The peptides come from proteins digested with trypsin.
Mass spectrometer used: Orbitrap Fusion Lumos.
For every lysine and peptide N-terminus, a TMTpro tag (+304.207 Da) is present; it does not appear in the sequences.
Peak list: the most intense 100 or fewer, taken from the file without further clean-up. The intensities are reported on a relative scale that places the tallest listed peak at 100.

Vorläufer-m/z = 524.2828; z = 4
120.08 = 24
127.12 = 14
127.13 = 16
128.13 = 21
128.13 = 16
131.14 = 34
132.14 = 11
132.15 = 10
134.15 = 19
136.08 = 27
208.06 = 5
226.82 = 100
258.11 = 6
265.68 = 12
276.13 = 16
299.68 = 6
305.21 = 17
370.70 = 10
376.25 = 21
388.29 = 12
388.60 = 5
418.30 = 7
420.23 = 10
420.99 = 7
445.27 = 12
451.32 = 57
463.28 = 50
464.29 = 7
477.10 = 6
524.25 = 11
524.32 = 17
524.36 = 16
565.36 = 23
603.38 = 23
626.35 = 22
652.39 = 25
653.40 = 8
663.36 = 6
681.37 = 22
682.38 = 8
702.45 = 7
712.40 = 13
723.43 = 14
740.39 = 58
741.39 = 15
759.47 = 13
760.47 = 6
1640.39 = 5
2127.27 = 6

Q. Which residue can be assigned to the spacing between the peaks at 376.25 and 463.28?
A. Peak-to-peak difference 87.03; matches serine (S), residue mass 87.03.

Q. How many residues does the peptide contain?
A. Peptide length = 14 residues.

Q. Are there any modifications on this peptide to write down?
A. No, there is none to report.

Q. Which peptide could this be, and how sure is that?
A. ASYNVEGAFQASNK
ID confidence: high, 99%
Not ruled out: none found

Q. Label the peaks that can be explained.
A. y1 451.32; y2 565.36; y3 652.39; y4 723.43; b1 376.25; b2 463.28; b3 626.35; b4 740.39; b2-H2O 445.27; a4 712.40; int. EGA 258.11; int. FQ 276.13; immonium F 120.08; immonium Y 136.08; intact tag 305.21; reporter 127.12; reporter 127.13; reporter 128.13; reporter 128.13; reporter 131.14; reporter 132.14; reporter 132.15; reporter 134.15; b2 isotope 464.29; y3 isotope 653.40; b4 isotope 741.39

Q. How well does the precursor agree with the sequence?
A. The error is -0.8 ppm relative to the theoretical m/z of 524.2832.

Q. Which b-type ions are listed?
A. b1, b2, b3 and b4.

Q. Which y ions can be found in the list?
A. y1, y2, y3 and y4.

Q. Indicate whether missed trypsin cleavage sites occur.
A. No missed cleavages.